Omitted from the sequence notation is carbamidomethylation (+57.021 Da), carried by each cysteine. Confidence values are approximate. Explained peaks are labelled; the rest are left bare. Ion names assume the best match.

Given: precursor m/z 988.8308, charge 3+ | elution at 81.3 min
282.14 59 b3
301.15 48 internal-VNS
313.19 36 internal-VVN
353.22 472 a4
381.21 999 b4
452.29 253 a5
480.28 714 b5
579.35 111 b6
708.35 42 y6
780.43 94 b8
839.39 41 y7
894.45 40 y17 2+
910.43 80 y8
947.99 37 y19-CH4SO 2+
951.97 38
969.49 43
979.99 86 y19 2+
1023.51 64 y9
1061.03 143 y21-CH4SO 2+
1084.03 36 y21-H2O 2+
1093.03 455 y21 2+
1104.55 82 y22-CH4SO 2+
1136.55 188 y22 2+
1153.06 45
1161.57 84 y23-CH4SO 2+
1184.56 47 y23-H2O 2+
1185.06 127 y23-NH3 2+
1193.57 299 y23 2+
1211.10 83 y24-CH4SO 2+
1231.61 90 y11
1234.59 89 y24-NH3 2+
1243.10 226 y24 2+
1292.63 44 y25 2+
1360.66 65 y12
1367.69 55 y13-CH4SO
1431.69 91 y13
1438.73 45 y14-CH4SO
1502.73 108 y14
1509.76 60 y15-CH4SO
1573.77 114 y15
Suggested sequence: (pyro)-QGIVVVNSPEGNTIAAAEHALAMM(ox)MALAR (confidence 50%); alternatively (pyro)-QGIVVVNSPEGNTIAAAEHALAMMM(ox)ALAR (confidence 40%)
Positional isomers that this scan does not fully resolve.
Source protein: D-3-phosphoglycerate dehydrogenase (serA, P73821)
Residues: 113-141
Species: Synechocystis sp.
Observed mass: 2963.471 Da

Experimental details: Organism of origin: Synechocystis sp. PCC 6803 substr. GT-I. Sample details: strain: PCC 6803 substrain GT-I; material: cells; medium: BG-11; setting: turbidostat photobioreactor, artificial day-night light regime, 7% CO2. Digestion protease: trypsin. Data were collected with HCD fragmentation on Q Exactive HF.